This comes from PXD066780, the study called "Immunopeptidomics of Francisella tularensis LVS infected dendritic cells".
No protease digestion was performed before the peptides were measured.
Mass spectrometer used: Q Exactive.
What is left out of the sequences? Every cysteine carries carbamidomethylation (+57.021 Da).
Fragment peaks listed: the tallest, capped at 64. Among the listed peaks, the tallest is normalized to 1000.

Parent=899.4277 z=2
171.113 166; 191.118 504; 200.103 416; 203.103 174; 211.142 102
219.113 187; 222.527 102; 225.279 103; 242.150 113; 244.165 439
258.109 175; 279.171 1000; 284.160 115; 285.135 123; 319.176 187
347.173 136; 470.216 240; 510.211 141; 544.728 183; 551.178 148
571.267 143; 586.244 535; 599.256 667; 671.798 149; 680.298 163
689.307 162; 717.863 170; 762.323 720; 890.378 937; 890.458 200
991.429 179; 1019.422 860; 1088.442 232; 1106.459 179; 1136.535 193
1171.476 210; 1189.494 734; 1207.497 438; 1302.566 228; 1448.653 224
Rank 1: GQFHEYQESTIGAAFL
Probability: 0.99
Alternatives: none in contention
Modifications: none; Elemental formula: C82H116N20O26; Theoretical neutral mass: 1796.8370 Da; Precursor error: +2.2 ppm; Matched intensity: 78%; Bond coverage: 10 of 15; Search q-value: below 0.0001; Measured neutral mass: 1796.841 Da; Order taken from the database: G1-H4, I11-G12, F15-L16
Peaks accounted for: 279.171 (y2), 470.216 (b4), 599.256 (b5), 762.323 (b6), 890.378 (b7), 1019.422 (b8), 510.211 (b8^2+), 1106.459 (b9), 1207.497 (b10), 689.307 (b12^2+), 1448.653 (b13), 890.458 (y9-H2O), 1088.442 (b9-H2O), 544.728 (b9-H2O^2+), 1189.494 (b10-H2O), 1302.566 (b11-H2O), 680.298 (b12-H2O^2+), 571.267 (a5), 991.429 (a8), 171.113 (int. IG), 191.118 (int. AF-CO), 200.103 (int. GAA), 219.113 (int. AF), 242.150 (int. IGA), 258.109 (int. QE), 285.135 (int. FH), 347.173 (int. GAAF)